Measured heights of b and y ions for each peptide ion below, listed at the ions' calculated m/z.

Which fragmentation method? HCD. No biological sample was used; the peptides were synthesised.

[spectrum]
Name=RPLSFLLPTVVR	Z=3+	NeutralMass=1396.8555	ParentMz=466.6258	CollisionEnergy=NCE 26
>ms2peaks
175.119[2] y1+
286.182[51] y5++
301.176[2] b5++
342.724[3] y6++
357.719[10] b6++
373.256[4] y3+
414.261[16] b7++
454.277[2] b4+
474.303[10] y4+
571.356[100] y5+
601.346[22] b5+
684.440[7] y6+
714.430[56] b6+
797.524[1] y7+
827.514[24] b7+

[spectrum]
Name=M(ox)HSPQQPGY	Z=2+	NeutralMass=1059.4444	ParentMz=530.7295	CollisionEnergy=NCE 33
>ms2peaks
182.081[8] y1+
239.103[10] y2+
285.102[20] b2+
299.126[8] b5++
336.155[100] y3+
363.155[6] b6++
372.134[33] b3+
411.682[1] b7++
469.186[1] b4+
597.245[18] b5+
725.304[38] b6+
879.378[3] b8+

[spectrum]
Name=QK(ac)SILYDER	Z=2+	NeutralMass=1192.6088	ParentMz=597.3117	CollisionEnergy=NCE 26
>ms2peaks
175.119[6] y1+
299.171[23] b2+
304.162[62] y2+
386.203[6] b3+
419.188[22] y3+
448.230[1] y7++
499.287[3] b4+
533.282[4] y8++
582.252[62] y4+
612.372[2] b5+
695.336[78] y5+
808.420[24] y6+
890.462[5] b7+
895.452[100] y7+
1065.557[5] y8+

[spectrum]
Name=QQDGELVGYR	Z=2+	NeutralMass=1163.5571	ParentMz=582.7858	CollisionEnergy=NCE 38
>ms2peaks
175.119[57] y1+
257.124[5] b2+
338.182[10] y2+
395.204[100] y3+
494.272[74] y4+
607.356[78] y5+
736.399[13] y6+
793.420[69] y7+
908.447[74] y8+
1036.506[6] y9+

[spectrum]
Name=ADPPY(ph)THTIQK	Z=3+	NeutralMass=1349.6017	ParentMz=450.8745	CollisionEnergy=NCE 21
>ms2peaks
187.071[13] b2+
534.250[12] y8++
582.776[100] y9++
640.290[1] y10++

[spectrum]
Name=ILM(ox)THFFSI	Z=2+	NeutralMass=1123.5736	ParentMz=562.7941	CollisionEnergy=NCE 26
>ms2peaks
132.102[30] y1+
219.134[76] y2+
227.175[42] b2+
366.202[8] y3+
374.211[6] b3+
380.197[10] b6++
449.710[2] y7++
453.731[5] b7++
497.247[22] b8++
506.252[19] y8++
513.271[3] y4+
612.317[11] b5+
650.330[6] y5+
751.377[18] y6+
759.386[26] b6+
898.413[100] y7+
906.454[60] b7+
993.486[39] b8+
1011.497[48] y8+

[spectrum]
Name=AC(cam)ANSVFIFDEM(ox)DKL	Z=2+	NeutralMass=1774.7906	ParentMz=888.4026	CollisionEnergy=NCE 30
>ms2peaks
132.102[4] y1+
232.075[84] b2+
260.197[12] y2+
303.112[25] b3+
375.224[10] y3+
417.155[19] b4+
504.187[10] b5+
522.259[16] y4+
603.255[7] b6+
651.302[24] y5+
766.329[33] y6+
913.397[75] y7+
1026.481[43] y8+
1173.550[100] y9+
1272.618[22] y10+
1359.650[21] y11+
1473.693[14] y12+
1544.730[17] y13+

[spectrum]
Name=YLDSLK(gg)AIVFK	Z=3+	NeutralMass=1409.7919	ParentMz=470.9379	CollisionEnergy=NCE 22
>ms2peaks
147.113[14] y1+
253.670[3] y4++
277.155[36] b2+
289.189[2] y5++
294.181[30] y2+
392.182[10] b3+
393.250[40] y3+
410.258[35] y6++
417.721[18] b6++
453.240[5] b7++
466.800[11] y7++
479.214[11] b4+
506.334[27] y4+
509.782[4] b8++
510.316[19] y8++
559.316[10] b9++
567.830[100] y9++
577.371[74] y5+
592.298[15] b5+
624.372[45] y10++
819.509[12] y6+
834.436[5] b6+
905.473[13] b7+
932.593[2] y7+
1018.557[4] b8+
1117.625[2] b9+

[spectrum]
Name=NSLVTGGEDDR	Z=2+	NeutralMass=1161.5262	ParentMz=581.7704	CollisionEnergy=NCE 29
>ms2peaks
175.119[7] y1+
202.082[20] b2+
290.146[13] y2+
315.166[53] b3+
375.157[2] y7++
405.173[3] y3+
414.235[8] b4+
515.282[2] b5+
591.237[8] y5+
648.258[33] y6+
749.306[100] y7+
848.374[58] y8+
961.458[15] y9+